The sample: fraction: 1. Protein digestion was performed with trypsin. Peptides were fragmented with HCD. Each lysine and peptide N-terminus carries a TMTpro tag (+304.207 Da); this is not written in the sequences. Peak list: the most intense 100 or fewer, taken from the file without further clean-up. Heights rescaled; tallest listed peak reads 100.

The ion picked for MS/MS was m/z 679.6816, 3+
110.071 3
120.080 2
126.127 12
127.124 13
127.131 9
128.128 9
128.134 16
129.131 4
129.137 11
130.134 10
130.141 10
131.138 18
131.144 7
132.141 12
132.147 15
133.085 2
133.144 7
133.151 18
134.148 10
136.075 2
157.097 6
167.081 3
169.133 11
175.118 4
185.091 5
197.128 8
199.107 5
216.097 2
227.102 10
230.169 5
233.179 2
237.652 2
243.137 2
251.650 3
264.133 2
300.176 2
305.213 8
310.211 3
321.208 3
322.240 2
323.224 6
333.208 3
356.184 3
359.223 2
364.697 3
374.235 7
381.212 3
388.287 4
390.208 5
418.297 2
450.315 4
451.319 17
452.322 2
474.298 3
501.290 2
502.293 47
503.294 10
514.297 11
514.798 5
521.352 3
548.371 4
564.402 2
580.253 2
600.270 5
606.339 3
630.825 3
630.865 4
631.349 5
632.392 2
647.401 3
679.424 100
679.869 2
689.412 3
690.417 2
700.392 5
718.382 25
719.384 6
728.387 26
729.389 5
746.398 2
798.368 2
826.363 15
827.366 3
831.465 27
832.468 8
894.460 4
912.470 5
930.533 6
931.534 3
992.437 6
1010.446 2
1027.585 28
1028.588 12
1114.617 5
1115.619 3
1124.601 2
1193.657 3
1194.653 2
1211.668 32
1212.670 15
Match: S[+79.9663]QPEPSPVLSQLSQR (prob. 0.95)
Modifications: phosphorylation on S1; Monoisotopic mass: 2036.0264 Da; Mass error: -1.7 ppm; Share of listed intensity explained: 72%; Bonds covered: 10 of 14; Order not fixed by the main ion series: S1-Q2, P3-E4, Q11-L12, S13-Q14
Explained peaks: 175.118 (y1+), 390.208 (y3+), 631.349 (y5+), 718.382 (y6+), 831.465 (y7+), 930.533 (y8+), 1027.585 (y9+), 514.297 (y9++), 1114.617 (y10+), 1211.668 (y11+), 606.339 (y11++), 600.270 (b2+), 826.363 (b4+), 1010.446 (b6+), 1193.657 (y11-H2O+), 502.293 (b2-H3PO4+), 728.387 (b4-H3PO4+), 912.470 (b6-H3PO4+), 992.437 (b6-H2O+), 798.368 (a4+), 157.097 (int PS-CO), 167.081 (int PS-H2O), 169.133 (int PV-CO), 185.091 (int PS), 197.128 (int PV), 199.107 (int PE-CO), 216.097 (int SQ), 227.102 (int PE), 310.211 (int PVL), 381.212 (int PSPV), 305.213 (intact tag), 126.127 (tag reporter), 127.124 (tag reporter), 127.131 (tag reporter), 128.128 (tag reporter), 128.134 (tag reporter), 129.131 (tag reporter), 129.137 (tag reporter), 130.134 (tag reporter), 130.141 (tag reporter), 131.138 (tag reporter), 131.144 (tag reporter), 132.141 (tag reporter), 132.147 (tag reporter), 133.144 (tag reporter), 133.151 (tag reporter), 134.148 (tag reporter), 503.294 (b2-H3PO4+ isotope), 514.798 (y9++ isotope), 719.384 (y6+ isotope), 729.389 (b4-H3PO4+ isotope), 827.366 (b4+ isotope), 832.468 (y7+ isotope), 931.534 (y8+ isotope), 1028.588 (y9+ isotope), 1115.619 (y10+ isotope), 1194.653 (y11-H2O+ isotope), 1212.670 (y11+ isotope)